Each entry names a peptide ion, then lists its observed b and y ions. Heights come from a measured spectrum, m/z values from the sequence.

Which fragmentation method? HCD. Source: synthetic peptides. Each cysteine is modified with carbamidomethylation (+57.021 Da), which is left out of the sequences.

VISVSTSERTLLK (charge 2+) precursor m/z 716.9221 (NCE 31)
147.113: 34 [y1]
213.160: 52 [b2]
260.197: 28 [y2]
300.192: 28 [b3]
517.796: 10 [y9++]
567.330: 10 [y10++]
610.846: 86 [y11++]
630.430: 7 [y5]
667.388: 34 [y12++]
846.504: 17 [y7]
947.552: 28 [y8]
1034.584: 79 [y9]
1133.652: 17 [y10]
1173.647: 24 [b11]
1220.684: 100 [y11]
1286.731: 21 [b12]

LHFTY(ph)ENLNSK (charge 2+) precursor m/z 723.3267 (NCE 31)
147.113: 22 [y1]
234.145: 11 [y2]
251.150: 100 [b2]
348.188: 15 [y3]
398.219: 26 [b3]
461.272: 5 [y4]
575.315: 9 [y5]
666.785: 46 [y10++]
871.339: 6 [b6]
947.387: 7 [y7]
985.382: 12 [b7]
1048.435: 30 [y8]
1098.466: 7 [b8]
1195.503: 85 [y9]
1212.509: 5 [b9]

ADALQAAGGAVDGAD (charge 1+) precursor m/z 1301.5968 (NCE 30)
187.071: 9 [b2]
258.108: 74 [b3]
262.103: 6 [y3]
371.193: 49 [b4]
377.130: 24 [y4]
476.199: 18 [y5]
499.251: 59 [b5]
570.288: 100 [b6]
604.257: 8 [y7]
641.325: 50 [b7]
661.279: 30 [y8]
698.347: 24 [b8]
732.316: 30 [y9]
755.368: 57 [b9]
803.353: 22 [y10]
826.405: 68 [b10]
925.474: 17 [b11]
931.412: 10 [y11]

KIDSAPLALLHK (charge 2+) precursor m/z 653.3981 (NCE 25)
242.186: 25 [b2]
284.172: 50 [y2]
357.213: 25 [b3]
515.282: 50 [b5]
580.345: 50 [b11++]
589.351: 75 [y11++]
791.514: 100 [y7]
949.583: 50 [y9]
1022.624: 50 [b10]
1064.610: 100 [y10]
1177.694: 50 [y11]

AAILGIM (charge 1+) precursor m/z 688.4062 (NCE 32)
143.081: 6 [b2]
150.058: 9 [y1]
256.166: 100 [b3]
263.142: 14 [y2]
320.164: 6 [y3]
369.250: 9 [b4]
426.271: 99 [b5]
433.248: 10 [y4]
539.355: 8 [b6]
546.332: 3 [y5]

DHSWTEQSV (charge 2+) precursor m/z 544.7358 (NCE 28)
118.086: 39 [y1]
205.118: 100 [y2]
253.093: 28 [b2]
314.130: 1 [b5++]
333.177: 11 [y3]
340.125: 20 [b3]
378.651: 10 [b6++]
442.680: 11 [b7++]
462.219: 2 [y4]
486.196: 25 [b8++]
526.204: 19 [b4]
627.252: 29 [b5]
756.295: 57 [b6]
884.353: 64 [b7]
971.385: 20 [b8]

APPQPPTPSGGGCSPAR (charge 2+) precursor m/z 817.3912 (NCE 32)
169.097: 20 [b2]
175.119: 1 [y1]
266.150: 5 [b3]
343.209: 1 [y3]
394.208: 21 [b4]
473.214: 5 [y10++]
491.261: 3 [b5]
523.738: 2 [y11++]
572.264: 3 [y12++]
620.791: 100 [y13++]
733.346: 4 [y15++]
761.336: 2 [y8]
781.873: 58 [y16++]
848.368: 1 [y9]
945.421: 17 [y10]
1046.468: 3 [y11]
1143.521: 18 [y12]
1240.574: 81 [y13]
1368.632: 5 [y14]
1465.685: 33 [y15]

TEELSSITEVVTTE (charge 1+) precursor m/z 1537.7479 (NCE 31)
231.098: 69 [b2]
360.140: 100 [b3]
473.224: 86 [b4]
560.256: 60 [b5]
647.288: 45 [b6]
760.372: 53 [b7]
861.420: 32 [b8]
990.463: 27 [b9]
1089.531: 36 [b10]

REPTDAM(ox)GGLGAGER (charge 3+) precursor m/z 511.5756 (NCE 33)
175.119: 11 [y1]
286.151: 7 [b2]
300.143: 1 [b5++]
301.666: 3 [y6++]
304.162: 1 [y2]
335.661: 8 [b6++]
361.183: 14 [y3]
409.179: 10 [b7++]
432.220: 15 [y4]
437.690: 9 [b8++]
466.201: 5 [b9++]
484.251: 8 [b4]
489.242: 100 [y5]
599.278: 60 [b5]
602.326: 23 [y6]
659.347: 20 [y7]
670.315: 62 [b6]
716.369: 65 [y8]
817.351: 5 [b7]
863.404: 2 [y9]
874.372: 2 [b8]
931.394: 22 [b9]

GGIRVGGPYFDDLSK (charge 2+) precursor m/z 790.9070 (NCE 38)
147.113: 32 [y1]
228.134: 3 [b3]
234.145: 64 [y2]
299.177: 1 [b7++]
347.229: 15 [y3]
347.703: 8 [b8++]
384.235: 18 [b4]
429.235: 4 [b9++]
462.256: 11 [y4]
483.304: 5 [b5]
502.769: 2 [b10++]
540.325: 8 [b6]
560.283: 1 [b11++]
577.283: 5 [y5]
597.347: 32 [b7]
617.796: 2 [b12++]
694.399: 2 [b8]
724.351: 4 [y6]
857.463: 46 [b9]
984.467: 2 [y8]
1004.531: 5 [b10]
1098.510: 3 [y10]
1119.558: 28 [b11]
1197.579: 1 [y11]
1234.585: 100 [b12]
1347.669: 3 [b13]
1434.701: 2 [b14]

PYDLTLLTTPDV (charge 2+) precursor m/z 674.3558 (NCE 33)
118.086: 2 [y1]
233.113: 5 [y2]
261.123: 5 [b2]
330.166: 100 [y3]
376.150: 26 [b3]
431.214: 16 [y4]
489.234: 11 [b4]
590.282: 11 [b5]
703.366: 14 [b6]
816.450: 5 [b7]
917.498: 2 [b8]

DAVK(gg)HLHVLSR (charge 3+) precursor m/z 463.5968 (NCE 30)
175.119: 27 [y1]
187.071: 77 [b2]
262.151: 18 [y2]
286.140: 9 [b3]
306.185: 35 [y5++]
362.727: 17 [y6++]
375.235: 73 [y3]
431.256: 68 [y7++]
458.243: 11 [b7++]
474.303: 93 [y4]
552.325: 100 [y8++]
601.859: 37 [y9++]
611.362: 93 [y5]
665.337: 4 [b5]
724.446: 55 [y6]
861.505: 42 [y7]